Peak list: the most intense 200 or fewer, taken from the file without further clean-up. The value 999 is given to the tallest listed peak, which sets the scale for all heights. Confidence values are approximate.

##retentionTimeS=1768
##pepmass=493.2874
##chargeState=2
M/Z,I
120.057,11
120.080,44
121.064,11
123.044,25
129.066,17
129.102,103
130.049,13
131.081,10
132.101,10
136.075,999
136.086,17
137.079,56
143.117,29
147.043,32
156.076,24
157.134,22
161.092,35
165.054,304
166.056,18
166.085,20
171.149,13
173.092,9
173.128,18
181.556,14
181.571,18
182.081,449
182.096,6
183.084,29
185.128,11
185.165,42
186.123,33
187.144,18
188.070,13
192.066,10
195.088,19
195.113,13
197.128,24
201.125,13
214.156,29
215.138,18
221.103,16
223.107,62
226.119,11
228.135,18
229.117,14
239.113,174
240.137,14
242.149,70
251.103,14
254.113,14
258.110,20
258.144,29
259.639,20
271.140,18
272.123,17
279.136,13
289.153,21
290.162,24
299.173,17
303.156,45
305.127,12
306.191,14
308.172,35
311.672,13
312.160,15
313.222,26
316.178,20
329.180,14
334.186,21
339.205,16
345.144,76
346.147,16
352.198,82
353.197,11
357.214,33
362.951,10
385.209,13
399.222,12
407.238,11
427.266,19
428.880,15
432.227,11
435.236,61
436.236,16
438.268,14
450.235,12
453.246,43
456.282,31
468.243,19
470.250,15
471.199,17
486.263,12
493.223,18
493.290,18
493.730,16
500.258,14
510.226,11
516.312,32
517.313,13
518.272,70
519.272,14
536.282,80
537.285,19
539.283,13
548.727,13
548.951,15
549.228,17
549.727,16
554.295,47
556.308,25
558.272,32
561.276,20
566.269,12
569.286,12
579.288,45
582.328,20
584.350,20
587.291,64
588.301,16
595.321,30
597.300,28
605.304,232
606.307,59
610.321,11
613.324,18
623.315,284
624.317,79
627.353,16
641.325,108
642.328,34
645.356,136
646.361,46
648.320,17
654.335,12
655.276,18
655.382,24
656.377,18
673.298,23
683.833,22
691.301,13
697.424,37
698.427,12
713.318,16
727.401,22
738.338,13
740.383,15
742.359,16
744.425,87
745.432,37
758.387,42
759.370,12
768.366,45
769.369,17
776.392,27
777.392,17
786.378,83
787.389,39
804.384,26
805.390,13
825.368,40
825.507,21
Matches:
1. AGLVEKVQAA (0.90)
Modified residues: none; Calculated mass: 984.5604 Da; Precursor error: -0.2 ppm; Backbone bonds with an ion: 6 of 9; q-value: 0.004; Protein's organism: Homo sapiens; Measured neutral mass: 984.560 Da; Stretches of unproven order: A1-G2, K6-V7
What each peak is:
  129.066 b_2+
  161.092 y_2+
  214.156 a_3+
  242.149 b_3+
  271.140 y_3-H2O+
  272.123 y_3-NH3+
  289.153 y_3+
  493.290 parent++
  516.312 y_5+
  517.313 y_5+ M+1
  645.356 y_6+
  646.361 y_6+ M+1
  697.424 b_7+
  698.427 b_7+ M+1
  727.401 y_7-NH3+
  744.425 y_7+
  745.432 y_7+ M+1

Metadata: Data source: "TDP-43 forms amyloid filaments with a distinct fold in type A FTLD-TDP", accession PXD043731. The biological source of the sample is Homo sapiens. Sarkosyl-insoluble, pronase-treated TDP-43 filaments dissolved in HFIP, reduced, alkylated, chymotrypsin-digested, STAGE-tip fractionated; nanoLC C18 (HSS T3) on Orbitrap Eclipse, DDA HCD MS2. The peptides result from digestion with chymotrypsin. Fragmentation: HCD; instrument: Orbitrap Eclipse.